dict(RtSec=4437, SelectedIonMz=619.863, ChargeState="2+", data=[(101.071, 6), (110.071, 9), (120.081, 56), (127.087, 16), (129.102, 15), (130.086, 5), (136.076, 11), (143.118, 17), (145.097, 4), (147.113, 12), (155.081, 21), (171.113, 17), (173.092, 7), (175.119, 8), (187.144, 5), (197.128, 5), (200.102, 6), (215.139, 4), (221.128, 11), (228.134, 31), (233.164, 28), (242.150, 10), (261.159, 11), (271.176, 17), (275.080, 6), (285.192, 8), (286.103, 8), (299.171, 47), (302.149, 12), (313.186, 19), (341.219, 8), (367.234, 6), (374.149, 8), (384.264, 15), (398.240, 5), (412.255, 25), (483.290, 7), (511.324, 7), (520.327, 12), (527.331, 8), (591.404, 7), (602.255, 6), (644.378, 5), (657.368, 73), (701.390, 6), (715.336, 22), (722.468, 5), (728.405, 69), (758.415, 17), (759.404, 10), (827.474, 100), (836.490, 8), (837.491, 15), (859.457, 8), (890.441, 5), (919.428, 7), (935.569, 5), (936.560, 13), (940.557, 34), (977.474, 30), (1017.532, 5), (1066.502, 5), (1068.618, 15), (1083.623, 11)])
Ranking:
- VAGAIVAPLGAGSR (confident, 99%)
Modifications: none
Chemical formula: C54H95N17O16
Calculated mass: 1237.7143 Da
Matched intensity: 51%
Backbone bonds with an ion: 7 of 13
Order taken from the database: V1-A2, P8-S13
Labelled peaks: 143.118 is a_2 | 171.113 is b_2 | 175.119 is y_1 | 200.102 is int. AGA | 228.134 is b_3 | 242.150 is int. GAI | 271.176 is a_4 | 299.171 is b_4 | 302.149 is y_3-NH3 | 313.186 is int. AGAI | 341.219 is int. GAIV | 412.255 is b_5 | 511.324 is b_6 | 657.368 is y_7 | 728.405 is y_8 | 827.474 is y_9 | 940.557 is y_10 | 1068.618 is y_12
Apparently also in the isolation window: C[Carbamidomethyl]NVVELQGTTGSSPAIAR, charge 3, m/z 620.64; its peaks: 275.080 is b_2 | 374.149 is b_3 | 527.331 is y_5 | 701.390 is y_7 | 758.415 is y_8 | 859.457 is y_9 | 1017.532 is y_11

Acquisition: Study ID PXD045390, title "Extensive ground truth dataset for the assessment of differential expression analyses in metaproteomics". Peptides were produced with trypsin as the protease. Acquisition: HCD on Orbitrap Exploris 480.